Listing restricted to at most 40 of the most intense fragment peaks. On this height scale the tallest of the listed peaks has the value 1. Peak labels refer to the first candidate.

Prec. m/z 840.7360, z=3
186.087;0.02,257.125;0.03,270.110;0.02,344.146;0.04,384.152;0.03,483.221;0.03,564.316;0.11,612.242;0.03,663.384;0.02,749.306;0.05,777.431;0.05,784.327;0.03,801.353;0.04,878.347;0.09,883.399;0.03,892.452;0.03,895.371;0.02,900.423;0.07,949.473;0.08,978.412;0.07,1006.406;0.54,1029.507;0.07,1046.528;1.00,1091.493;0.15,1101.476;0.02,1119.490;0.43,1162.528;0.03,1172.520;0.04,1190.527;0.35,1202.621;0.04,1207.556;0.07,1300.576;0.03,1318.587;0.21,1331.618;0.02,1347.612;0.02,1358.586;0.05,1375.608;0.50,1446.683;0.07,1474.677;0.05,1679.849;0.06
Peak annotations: 1046.528 is y10, 1006.406 is b8, 1375.608 is b12, 1119.490 is b9, 1190.527 is b10, 1318.587 is b11, 1091.493 is a9, 564.316 is y5, 878.347 is b7, 949.473 is y9, 978.412 is a8, 1446.683 is a13, 1029.507 is y10-NH3, 1358.586 is b12-NH3, 1474.677 is b13, 777.431 is y7, 749.306 is b6, 1202.621 is y12, 1172.520 is b10-H2O, 344.146 is b3, 483.221 is internal PGDNV, 384.152 is internal PGDN, 1162.528 is a10, 1300.576 is b11-H2O, 612.242 is b5, 257.125 is internal AQG, 892.452 is y8, 1101.476 is b9-H2O, 1347.612 is a12, 186.087 is internal QG, 270.110 is internal PGD, 663.384 is y6
Plausible peptides:
#1 [+27.9949]-SVEMHHEQLAQGVPGDNVGFNVK - strong
PTMs: formylation on the N-terminus
Molecular formula: C108H166N32O36S
Explained intensity: 93%
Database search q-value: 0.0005
Protein's organism: Sordaria macrospora
Stretches of unproven order: S1-E3, M4-H5, G19-K23

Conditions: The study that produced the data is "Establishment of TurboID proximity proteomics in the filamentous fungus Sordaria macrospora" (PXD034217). The analysed material came from Sordaria macrospora. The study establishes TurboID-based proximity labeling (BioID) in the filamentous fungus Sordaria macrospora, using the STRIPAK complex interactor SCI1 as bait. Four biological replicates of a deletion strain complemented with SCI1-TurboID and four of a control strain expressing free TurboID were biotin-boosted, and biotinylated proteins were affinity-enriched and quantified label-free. The sample: material: mycelium; medium: Sordaria Westergaard's medium with 50 nM biotin and 40 mg/L arginine; time: 4 days growth; treatment: biotin boost 10 µM, 30 min; extract: biotin affinity purification (Strep-Tactin). Peptides were produced with trypsin as the protease. Instrument for these spectra: Q Exactive HF. Processing: isotope clusters collapsed and converted to charge 1; other peaks left as measured.